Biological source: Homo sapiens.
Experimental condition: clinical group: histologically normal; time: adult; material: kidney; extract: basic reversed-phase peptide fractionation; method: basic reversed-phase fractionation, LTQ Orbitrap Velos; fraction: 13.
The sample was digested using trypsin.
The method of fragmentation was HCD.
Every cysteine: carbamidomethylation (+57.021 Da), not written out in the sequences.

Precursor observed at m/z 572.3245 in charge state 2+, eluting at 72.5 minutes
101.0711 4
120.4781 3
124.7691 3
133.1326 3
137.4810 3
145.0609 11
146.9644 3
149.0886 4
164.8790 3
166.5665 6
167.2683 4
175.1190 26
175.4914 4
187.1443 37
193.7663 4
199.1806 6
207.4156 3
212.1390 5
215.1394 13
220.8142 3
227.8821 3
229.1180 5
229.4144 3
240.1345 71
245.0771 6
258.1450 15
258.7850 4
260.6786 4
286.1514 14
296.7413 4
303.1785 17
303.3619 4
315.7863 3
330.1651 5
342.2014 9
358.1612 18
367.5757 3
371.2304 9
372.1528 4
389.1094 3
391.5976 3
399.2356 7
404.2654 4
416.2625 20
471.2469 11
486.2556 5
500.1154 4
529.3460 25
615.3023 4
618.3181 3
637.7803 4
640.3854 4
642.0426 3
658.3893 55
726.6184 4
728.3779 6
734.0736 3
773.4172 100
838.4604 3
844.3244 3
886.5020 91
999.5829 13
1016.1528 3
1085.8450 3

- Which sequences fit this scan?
  * [+43.0058]-TILDELIQR	secure

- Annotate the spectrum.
  y6	773.42
y7	886.50
b2-H2O	240.13
y5	658.39
y1	175.12
y4	529.35
y3	416.26
internal LDE	358.16
y2	303.18
b2	258.15
y2-NH3	286.15
y8	999.58
b1	145.06
internal ILDE	471.25
internal ILD	342.20
b3	371.23
y3-NH3	399.24
internal DE	245.08
b6	728.38
internal LD	229.12
b4	486.26
y5-H2O	640.39
Q immonium	101.07
b5	615.30

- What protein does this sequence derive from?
  UDP-glucuronosyltransferase 2B7 (UGT2B7, P16662), residues 41 to 49.